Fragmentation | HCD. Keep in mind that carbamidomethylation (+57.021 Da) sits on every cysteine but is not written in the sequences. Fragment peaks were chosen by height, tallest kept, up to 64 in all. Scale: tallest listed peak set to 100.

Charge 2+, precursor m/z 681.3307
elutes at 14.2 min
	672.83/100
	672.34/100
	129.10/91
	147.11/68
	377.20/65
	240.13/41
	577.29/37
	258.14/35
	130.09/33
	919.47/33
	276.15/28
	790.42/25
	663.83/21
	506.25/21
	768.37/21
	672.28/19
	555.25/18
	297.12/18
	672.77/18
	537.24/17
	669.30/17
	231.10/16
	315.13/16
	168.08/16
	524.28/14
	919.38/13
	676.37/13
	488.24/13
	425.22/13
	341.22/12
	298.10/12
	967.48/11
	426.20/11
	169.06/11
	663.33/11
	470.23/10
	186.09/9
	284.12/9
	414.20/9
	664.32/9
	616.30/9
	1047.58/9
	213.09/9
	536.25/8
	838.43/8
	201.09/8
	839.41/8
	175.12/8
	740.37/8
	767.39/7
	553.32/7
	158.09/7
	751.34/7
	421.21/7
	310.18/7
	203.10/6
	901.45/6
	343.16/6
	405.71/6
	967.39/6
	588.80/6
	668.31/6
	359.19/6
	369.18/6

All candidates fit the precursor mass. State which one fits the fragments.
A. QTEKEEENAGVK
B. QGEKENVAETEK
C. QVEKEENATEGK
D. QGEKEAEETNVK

Candidate B. b and y ions matched: 2 for A, 8 for B, 1 for C and 5 for D.

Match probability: 0.99
What each peak is: 147.11 y1 +K, 276.15 y2 +E, 377.20 y3 +T, 506.25 y4 +E, 524.28 y9++, 588.80 y10++ +E, 186.09 b2 +QG, 315.13 b3 +E, 129.10 y1-H2O, 130.09 y1-NH3, 258.14 y2-H2O, 359.19 y3-H2O, 488.24 y4-H2O, 168.08 b2-H2O, 169.06 b2-NH3, 297.12 b3-H2O, 298.10 b3-NH3, 425.22 b4-H2O, 426.20 b4-NH3, 158.09 a2, 343.16 int ENV, 414.20 int ENVA